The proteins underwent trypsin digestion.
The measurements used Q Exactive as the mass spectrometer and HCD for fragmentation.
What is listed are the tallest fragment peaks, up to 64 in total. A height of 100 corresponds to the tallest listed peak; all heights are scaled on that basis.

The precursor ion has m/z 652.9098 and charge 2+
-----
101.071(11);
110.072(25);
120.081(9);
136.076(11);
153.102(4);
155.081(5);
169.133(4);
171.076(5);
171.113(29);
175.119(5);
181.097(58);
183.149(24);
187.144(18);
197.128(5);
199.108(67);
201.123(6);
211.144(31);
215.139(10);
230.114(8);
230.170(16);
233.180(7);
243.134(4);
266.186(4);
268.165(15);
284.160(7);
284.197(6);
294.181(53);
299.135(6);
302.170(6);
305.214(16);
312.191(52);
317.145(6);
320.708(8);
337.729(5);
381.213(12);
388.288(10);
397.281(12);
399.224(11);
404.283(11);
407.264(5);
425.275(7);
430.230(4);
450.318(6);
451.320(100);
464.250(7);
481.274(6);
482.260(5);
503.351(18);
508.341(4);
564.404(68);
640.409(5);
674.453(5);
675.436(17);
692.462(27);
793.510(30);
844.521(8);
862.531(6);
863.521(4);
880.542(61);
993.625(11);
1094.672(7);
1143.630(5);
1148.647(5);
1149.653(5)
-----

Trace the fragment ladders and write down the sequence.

The precursor sits at m/z 652.9098 with charge 2+, so the neutral mass is 1303.805 Da.

Series: y; read from: C-terminus; start: water plus a proton (19.018):
y1 451.320: +432.302 = K(+304.21)
y2 564.404: +113.084 = L/I
y3 692.462: +128.058 = Q
y4 793.510: +101.048 = T
y5 880.542: +87.032 = S
y6 993.625: +113.083 = L/I
y7 1094.672: +101.047 = T
MH+ exceeds the last y ion by 210.14, corresponding to tentatively L/I + P, order unknown

b series, N-terminal end first, starting from the mass of a proton (1.007):
b2 211.144: +210.137 = tentatively L/I + P, order unknown
b3 312.191: +101.047 = T
b4 425.275: +113.084 = L/I

So far the sequence reads [210.137 Da]TLSTQLK(tmtpro), with masses in place of the unread parts. L stands for leucine or isoleucine, which have the same mass.

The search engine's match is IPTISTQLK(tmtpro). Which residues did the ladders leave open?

- IP: calculated 210.137, observed 210.137
The peptide's calculated mass is 1303.804 Da.

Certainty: 99%
Ions assigned: 101.07 is Imm-Q; 171.11 is internal PT-CO; 181.10 is internal PT-H2O; 183.15 is a2; 187.14 is internal TI-CO; 197.13 is internal TI-H2O; 199.11 is internal PT; 201.12 is internal IS; 211.14 is b2; 215.14 is internal TI; 230.11 is internal TQ; 284.16 is internal TIS-H2O; 284.20 is a3; 294.18 is b3-H2O; 299.14 is internal STQ-H2O; 302.17 is internal TIS; 305.21 is intact tag; 312.19 is b3; 317.15 is internal STQ; 397.28 is a4; 399.22 is internal PTIS; 407.26 is b4-H2O; 425.28 is b4; 430.23 is internal ISTQ; 451.32 is y1; 564.40 is y2; 674.45 is y3-H2O; 675.44 is y3-NH3; 692.46 is y3; 793.51 is y4; 862.53 is y5-H2O; 863.52 is y5-NH3; 880.54 is y5; 993.63 is y6; 1094.67 is y7